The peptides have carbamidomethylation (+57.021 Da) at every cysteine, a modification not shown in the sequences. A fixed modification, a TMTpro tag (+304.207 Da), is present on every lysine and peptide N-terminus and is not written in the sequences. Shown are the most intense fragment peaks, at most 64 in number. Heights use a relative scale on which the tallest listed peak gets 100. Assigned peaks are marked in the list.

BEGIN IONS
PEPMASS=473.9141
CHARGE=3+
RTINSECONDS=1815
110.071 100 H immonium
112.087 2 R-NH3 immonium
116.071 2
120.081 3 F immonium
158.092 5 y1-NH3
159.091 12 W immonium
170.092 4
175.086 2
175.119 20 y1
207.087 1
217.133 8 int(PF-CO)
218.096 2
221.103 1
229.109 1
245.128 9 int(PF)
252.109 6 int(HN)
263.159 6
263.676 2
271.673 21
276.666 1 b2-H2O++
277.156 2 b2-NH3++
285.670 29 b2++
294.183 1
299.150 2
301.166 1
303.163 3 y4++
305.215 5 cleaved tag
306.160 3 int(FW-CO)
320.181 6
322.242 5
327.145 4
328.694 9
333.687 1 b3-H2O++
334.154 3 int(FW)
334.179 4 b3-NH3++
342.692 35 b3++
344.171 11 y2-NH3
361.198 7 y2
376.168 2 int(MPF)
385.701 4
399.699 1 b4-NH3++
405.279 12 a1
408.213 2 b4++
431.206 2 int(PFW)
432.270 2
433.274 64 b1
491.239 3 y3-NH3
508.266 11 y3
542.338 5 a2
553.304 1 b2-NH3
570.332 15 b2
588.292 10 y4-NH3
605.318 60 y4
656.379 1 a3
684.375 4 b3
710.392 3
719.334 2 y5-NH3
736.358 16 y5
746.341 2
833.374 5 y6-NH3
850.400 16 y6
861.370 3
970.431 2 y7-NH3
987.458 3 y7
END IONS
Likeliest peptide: QHNMPFWR - 99%
PTMs: only the fixed ones
Formula: C59[13C]7H95N17[15N]2O14S
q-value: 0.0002
Observed mass: 1418.720 Da

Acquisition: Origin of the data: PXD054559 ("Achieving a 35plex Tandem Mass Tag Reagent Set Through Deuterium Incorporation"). Source organism: Homo sapiens. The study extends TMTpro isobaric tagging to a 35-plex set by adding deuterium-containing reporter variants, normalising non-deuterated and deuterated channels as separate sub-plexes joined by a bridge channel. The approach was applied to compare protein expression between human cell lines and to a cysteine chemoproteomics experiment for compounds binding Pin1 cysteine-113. Sample conditions: material: cells. Peptides were generated by digestion with trypsin. Fragmentation | HCD.